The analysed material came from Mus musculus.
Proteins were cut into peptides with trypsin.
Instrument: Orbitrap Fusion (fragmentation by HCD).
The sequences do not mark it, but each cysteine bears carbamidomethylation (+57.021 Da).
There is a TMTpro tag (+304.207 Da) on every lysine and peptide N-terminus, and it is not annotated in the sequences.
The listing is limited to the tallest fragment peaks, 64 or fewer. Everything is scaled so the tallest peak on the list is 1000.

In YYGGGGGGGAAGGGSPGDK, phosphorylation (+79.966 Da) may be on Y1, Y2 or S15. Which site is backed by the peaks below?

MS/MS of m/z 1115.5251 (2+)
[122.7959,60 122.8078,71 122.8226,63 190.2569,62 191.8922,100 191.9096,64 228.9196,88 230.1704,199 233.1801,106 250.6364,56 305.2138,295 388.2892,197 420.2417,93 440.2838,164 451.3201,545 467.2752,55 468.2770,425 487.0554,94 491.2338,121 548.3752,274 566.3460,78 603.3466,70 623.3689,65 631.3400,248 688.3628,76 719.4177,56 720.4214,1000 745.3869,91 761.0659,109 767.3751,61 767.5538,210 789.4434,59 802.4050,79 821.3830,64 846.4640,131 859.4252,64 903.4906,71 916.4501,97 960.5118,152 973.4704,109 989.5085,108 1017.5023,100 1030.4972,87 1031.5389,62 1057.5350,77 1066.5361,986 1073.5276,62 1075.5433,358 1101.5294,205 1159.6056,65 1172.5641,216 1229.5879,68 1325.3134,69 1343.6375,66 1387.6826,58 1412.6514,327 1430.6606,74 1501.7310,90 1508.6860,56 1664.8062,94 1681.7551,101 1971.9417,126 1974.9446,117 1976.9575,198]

Looking at b2 at 631.3400, b10 at 1101.5294 and b11 at 1172.5641, the match is with S15, not with Y2. b1 at 468.2770, b2 at 631.3400 and b11 at 1172.5641 will fit S15 but will not fit Y1. With the modification at S15, the peptide reads YYGGGGGGGAAGGGS(ph)PGDK.

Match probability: 0.99
Peaks accounted for:
| m/z | ion |
|---|---|
| 451.32 | y1 |
| 566.35 | y2 |
| 623.37 | y3 |
| 720.42 | y4 |
| 468.28 | b1 |
| 631.34 | b2 |
| 688.36 | b3 |
| 745.39 | b4 |
| 802.41 | b5 |
| 859.43 | b6 |
| 916.45 | b7 |
| 973.47 | b8 |
| 1030.50 | b9 |
| 1101.53 | b10 |
| 1172.56 | b11 |
| 1229.59 | b12 |
| 1343.64 | b14 |
| 789.44 | y5-98 |
| 846.46 | y6-98 |
| 903.49 | y7-98 |
| 960.51 | y8-98 |
| 1031.54 | y9-98 |
| 1159.61 | y11-98 |
| 1387.68 | y15-98 |
| 1501.73 | y17-98 |
| 1664.81 | y18-98 |
| 1412.65 | b15-98 |
| 1681.76 | b18-98 |
| 440.28 | a1 |
| 603.35 | a2 |
| 1073.53 | a10 |
| 1066.54 | p-98^2+ |
| 305.21 | intact tag |